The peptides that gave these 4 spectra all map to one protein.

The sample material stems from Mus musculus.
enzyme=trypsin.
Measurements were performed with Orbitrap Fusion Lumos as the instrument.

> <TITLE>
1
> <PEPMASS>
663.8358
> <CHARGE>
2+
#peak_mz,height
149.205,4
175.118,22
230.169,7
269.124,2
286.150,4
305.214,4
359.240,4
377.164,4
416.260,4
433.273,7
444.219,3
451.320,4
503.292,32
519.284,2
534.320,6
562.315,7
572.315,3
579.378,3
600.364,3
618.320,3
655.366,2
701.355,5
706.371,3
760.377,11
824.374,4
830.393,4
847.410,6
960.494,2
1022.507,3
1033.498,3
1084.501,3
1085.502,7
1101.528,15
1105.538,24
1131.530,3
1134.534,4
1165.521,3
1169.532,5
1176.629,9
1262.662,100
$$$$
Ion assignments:
* 175.118 = y_1 +R
* 416.260 = y_3 +LQ
* 503.292 = y_4 +S
* 618.320 = y_5 +D
* 433.273 = b_1 +(tmtpro)-Q
* 562.315 = b_2 +E
* 824.374 = b_4 +M(ox)D
* 286.150 = y_2-NH3
* 701.355 = y_6-CH4SO
* 830.393 = y_7-CH4SO
* 760.377 = b_4-CH4SO
* 847.410 = b_5-CH4SO
* 960.494 = b_6-CH4SO
* 1134.534 = b_7-H2O
* 534.320 = a_2
* 305.214 = intact tag
Call: (tmtpro)-QEM(ox)DSLQR 0.99

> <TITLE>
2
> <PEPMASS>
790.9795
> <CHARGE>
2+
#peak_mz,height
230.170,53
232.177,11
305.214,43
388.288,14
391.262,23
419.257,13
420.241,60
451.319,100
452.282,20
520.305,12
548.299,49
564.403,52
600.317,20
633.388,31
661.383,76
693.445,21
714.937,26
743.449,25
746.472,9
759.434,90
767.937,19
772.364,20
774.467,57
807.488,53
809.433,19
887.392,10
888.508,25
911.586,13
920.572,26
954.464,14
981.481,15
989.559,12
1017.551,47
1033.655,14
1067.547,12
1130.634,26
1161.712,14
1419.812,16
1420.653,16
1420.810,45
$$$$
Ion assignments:
* 451.319 = y_1 +K(tmtpro)
* 564.403 = y_2 +L
* 693.445 = y_3 +E
* 807.488 = y_4 +N
* 920.572 = y_5 +I
* 1033.655 = y_6 +L
* 1161.712 = y_7 +Q
* 420.241 = b_1 +(tmtpro)-D
* 548.299 = b_2 +Q
* 661.383 = b_3 +L
* 774.467 = b_4 +I
* 888.508 = b_5 +N
* 1017.551 = b_6 +E
* 1130.634 = b_7 +L
* 520.305 = a_2
* 633.388 = a_3
* 746.472 = a_4
* 989.559 = a_6
* 305.214 = intact tag
Call: (tmtpro)-DQLINELK(tmtpro) 0.99

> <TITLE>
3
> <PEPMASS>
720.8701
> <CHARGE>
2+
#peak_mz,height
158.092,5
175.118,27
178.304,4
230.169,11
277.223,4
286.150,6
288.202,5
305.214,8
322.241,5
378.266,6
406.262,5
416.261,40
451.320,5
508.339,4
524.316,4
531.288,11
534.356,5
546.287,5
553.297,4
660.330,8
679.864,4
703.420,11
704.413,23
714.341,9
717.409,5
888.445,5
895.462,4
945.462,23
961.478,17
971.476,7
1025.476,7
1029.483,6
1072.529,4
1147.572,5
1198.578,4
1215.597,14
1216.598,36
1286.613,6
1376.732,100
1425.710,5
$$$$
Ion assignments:
* 175.118 = y_1 +R
* 416.261 = y_3 +LQ
* 531.288 = y_4 +D
* 660.330 = y_5 +E
* 888.445 = y_7 +VE
* 406.262 = b_1 +(tmtpro)-T
* 553.297 = b_2 +M(ox)
* 1025.476 = b_6
* 158.092 = y_1-NH3
* 286.150 = y_2-NH3
* 971.476 = y_8-CH4SO
* 717.409 = b_4-CH4SO
* 961.478 = b_6-CH4SO
* 378.266 = a_1
* 305.214 = intact tag
Call: (tmtpro)-TM(ox)VEEDLQR 0.99

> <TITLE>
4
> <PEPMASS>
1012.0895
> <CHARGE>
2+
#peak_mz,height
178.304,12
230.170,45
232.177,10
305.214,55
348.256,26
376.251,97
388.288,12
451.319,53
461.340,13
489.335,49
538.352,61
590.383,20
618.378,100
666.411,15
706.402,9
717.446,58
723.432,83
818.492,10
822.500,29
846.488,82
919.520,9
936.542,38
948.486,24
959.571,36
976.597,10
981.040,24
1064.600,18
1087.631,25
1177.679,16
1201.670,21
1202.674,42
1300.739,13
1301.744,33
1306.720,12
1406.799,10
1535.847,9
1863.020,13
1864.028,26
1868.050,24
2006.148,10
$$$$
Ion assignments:
* 451.319 = y_1 +K(tmtpro)
* 538.352 = y_2 +S
* 666.411 = y_3 +Q
* 723.432 = y_4 +G
* 822.500 = y_5 +V
* 936.542 = y_6 +N
* 1064.600 = y_7 +Q
* 1177.679 = y_8 +L
* 1306.720 = y_9 +E
* 376.251 = b_1 +(tmtpro)-A
* 489.335 = b_2 +L
* 618.378 = b_3 +E
* 717.446 = b_4 +V
* 846.488 = b_5 +E
* 959.571 = b_6 +L
* 1087.631 = b_7 +Q
* 1201.670 = b_8 +N
* 1300.739 = b_9 +V
* 706.402 = y_4-NH3
* 919.520 = y_6-NH3
* 348.256 = a_1
* 461.340 = a_2
* 590.383 = a_3
* 818.492 = a_5
* 305.214 = intact tag
Call: (tmtpro)-ALEVELQNVGQSK(tmtpro) 0.99

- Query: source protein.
  Golgin subfamily A member 3 (Golga3, P55937).

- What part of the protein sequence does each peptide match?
  TMVEEDLQR (660-668), DQLINELK (859-866), ALEVELQNVGQSK (1042-1054), QEMDSLQR (1432-1439).

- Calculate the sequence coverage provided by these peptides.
  The sequence coverage is 38 of 1487 residues, equal to 3%.